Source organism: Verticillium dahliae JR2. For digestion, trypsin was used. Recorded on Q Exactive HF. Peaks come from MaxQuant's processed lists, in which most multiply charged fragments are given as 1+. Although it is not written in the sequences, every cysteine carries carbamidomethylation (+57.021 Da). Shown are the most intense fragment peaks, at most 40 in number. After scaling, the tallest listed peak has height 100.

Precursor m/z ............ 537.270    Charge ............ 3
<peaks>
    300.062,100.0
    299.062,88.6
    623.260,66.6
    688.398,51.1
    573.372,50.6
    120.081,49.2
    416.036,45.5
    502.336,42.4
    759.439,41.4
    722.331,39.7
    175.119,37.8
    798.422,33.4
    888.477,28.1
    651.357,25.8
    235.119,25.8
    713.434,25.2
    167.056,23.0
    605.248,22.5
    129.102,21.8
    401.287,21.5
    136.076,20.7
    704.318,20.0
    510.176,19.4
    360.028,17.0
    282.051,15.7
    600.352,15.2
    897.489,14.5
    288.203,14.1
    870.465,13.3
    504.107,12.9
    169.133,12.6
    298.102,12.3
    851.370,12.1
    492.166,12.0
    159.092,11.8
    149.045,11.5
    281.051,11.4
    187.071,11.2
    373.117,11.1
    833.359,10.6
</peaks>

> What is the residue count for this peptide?
It contains 14 residues.

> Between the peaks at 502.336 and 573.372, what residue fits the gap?
The observed gap, 71.036, agrees with the residue mass of alanine (A), 71.037.

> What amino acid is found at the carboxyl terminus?
Arginine, symbol R.

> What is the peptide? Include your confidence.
{"HPCDLVEADATLLR": "99%"}

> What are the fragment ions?
- 623.260: b5
- 688.398: y6
- 573.372: y5
- 502.336: y4
- 759.439: y7
- 722.331: b6
- 175.119: y1
- 888.477: y8
- 235.119: b2
- 605.248: b5-H2O
- 401.287: y3
- 704.318: b6-H2O
- 510.176: b4
- 288.203: y2
- 870.465: y8-H2O
- 851.370: b7
- 492.166: b4-H2O
- 187.071: int AD
- 373.117: int PCD
- 833.359: b7-H2O